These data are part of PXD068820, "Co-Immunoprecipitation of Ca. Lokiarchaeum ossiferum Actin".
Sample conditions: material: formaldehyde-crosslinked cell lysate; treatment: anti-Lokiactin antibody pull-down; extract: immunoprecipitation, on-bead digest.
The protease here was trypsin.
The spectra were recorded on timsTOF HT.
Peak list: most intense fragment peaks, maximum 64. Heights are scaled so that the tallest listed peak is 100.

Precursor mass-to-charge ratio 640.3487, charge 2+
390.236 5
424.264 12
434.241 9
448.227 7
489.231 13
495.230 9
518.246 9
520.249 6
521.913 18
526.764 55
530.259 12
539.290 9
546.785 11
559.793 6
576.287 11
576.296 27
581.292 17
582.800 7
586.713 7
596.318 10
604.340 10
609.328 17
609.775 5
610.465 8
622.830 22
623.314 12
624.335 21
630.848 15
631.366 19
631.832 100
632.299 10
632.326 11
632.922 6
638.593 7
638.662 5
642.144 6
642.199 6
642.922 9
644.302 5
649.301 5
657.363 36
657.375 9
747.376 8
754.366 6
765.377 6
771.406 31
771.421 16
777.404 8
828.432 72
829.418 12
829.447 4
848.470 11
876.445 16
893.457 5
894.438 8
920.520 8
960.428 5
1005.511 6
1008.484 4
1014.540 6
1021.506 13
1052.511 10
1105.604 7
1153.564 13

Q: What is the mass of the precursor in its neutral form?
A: Result 1278.683 Da; calc: (m/z − 1.00728) × 2.

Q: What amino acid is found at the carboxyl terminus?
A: Arginine [R].

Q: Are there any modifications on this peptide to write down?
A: Modifications to report: none.

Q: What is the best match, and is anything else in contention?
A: KVSHGNPGVGATR - 99%

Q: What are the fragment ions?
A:
  434.241 b4-H2O
  518.246 y11-NH3²⁺
  526.764 y11²⁺
  576.296 y12²⁺
  623.314 b6
  631.832 precursor-NH3²⁺
  657.363 y7
  754.366 y8-NH3
  771.406 y8
  777.404 b8
  828.432 y9
  1052.511 y11

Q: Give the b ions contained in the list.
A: b6 and b8.

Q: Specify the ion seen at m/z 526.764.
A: Identity of m/z 526.764: y11²⁺ - the last 11 residues (SHGNPGVGATR), charge 2+.

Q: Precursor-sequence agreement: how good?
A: With a calculated m/z of 640.3469, the error comes to +2.8 ppm.

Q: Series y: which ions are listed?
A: y7, y8, y9, y11 and y12.